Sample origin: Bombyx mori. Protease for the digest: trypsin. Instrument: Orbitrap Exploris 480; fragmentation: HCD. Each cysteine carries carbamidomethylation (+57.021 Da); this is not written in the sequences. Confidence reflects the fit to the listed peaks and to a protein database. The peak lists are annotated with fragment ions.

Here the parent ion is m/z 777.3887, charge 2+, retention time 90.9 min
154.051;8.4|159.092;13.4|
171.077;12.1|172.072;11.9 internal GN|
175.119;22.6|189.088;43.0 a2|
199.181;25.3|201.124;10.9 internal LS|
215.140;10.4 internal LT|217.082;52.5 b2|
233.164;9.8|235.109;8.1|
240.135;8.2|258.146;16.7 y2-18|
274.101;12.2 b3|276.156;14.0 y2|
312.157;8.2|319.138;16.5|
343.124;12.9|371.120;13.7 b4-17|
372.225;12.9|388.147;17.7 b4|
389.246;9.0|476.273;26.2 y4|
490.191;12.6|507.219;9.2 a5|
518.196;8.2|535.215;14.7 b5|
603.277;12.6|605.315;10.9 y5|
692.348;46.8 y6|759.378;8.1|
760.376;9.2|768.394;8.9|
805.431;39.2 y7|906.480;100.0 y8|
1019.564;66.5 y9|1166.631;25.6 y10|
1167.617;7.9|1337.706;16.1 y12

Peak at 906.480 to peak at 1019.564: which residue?
Gap 113.084: leucine or isoleucine (L/I), residue mass 113.084.

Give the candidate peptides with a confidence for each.
1. SEGNFLTLSESIEK 99%

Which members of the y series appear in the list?
y2, y4, y5, y6, y7, y8, y9, y10 and y12.

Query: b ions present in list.
b2, b3, b4 and b5.

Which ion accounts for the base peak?
It is y8 at m/z 906.480: the last 8 residues (TLSESIEK), charge 1+.